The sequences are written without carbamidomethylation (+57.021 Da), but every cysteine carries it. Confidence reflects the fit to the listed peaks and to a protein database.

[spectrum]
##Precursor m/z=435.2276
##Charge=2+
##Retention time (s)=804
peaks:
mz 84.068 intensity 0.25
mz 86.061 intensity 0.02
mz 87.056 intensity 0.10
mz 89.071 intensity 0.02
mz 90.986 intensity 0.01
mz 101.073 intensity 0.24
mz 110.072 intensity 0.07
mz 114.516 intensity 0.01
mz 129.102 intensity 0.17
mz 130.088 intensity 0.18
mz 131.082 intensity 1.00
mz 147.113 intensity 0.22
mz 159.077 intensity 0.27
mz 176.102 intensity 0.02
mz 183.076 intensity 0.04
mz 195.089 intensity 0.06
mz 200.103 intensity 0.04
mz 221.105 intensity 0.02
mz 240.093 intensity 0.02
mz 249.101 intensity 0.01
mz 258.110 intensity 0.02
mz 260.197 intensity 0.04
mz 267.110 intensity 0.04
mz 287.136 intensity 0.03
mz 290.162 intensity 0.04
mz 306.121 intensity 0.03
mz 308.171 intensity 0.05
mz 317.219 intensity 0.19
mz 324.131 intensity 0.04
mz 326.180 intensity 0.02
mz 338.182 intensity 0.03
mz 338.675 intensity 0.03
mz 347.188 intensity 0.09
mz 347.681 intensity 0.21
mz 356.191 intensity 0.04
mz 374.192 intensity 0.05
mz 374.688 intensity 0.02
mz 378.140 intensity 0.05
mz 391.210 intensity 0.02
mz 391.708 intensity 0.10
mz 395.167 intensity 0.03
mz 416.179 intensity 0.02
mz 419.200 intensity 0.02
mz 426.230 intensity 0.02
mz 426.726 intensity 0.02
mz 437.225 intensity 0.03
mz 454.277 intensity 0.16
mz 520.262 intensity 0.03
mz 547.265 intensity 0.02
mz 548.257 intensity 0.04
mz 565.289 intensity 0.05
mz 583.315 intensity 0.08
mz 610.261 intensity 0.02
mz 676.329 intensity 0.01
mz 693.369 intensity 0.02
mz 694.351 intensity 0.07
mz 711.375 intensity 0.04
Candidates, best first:
- SAQEHGLK: 0.99
PTMs: none; Formula: C36H60N12O13; Calculated monoisotopic mass: 868.4403 Da; Precursor error: +0.4 ppm; Matched intensity: 73%; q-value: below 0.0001; From protein: Small ribosomal subunit protein uS11 (rpsK, P66359); Taxon: Streptococcus pneumoniae; Precursor neutral mass: 868.441 Da
Annotated peaks: [(110.072, "imm H"), (129.102, "y1-H2O"), (130.088, "y1-NH3"), (131.082, "a2"), (147.113, "y1"), (159.077, "b2"), (195.089, "int(HG)"), (200.103, "int(AQ)"), (249.101, "int(EH-H2O)"), (258.110, "int(QE)"), (260.197, "y2"), (267.110, "int(EH)"), (287.136, "b3"), (306.121, "int(EHG-H2O)"), (308.171, "int(HGL)"), (317.219, "y3"), (324.131, "int(EHG)"), (347.188, "y6-H2O²⁺"), (347.681, "y6-NH3²⁺"), (356.191, "y6²⁺"), (391.708, "y7²⁺"), (395.167, "int(QEH)"), (416.179, "b4"), (426.230, "precursor-H2O²⁺"), (454.277, "y4"), (583.315, "y5"), (610.261, "b6"), (693.369, "y6-H2O"), (694.351, "y6-NH3"), (711.375, "y6")]

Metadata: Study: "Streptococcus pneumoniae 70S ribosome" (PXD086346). Source organism: Streptococcus pneumoniae TIGR4. Recorded for this sample: strain: TIGR4; material: purified 70S ribosome; extract: in-gel trypsin digest, three gel slices. Proteins were cut into peptides with trypsin. MS used: Q Exactive HF.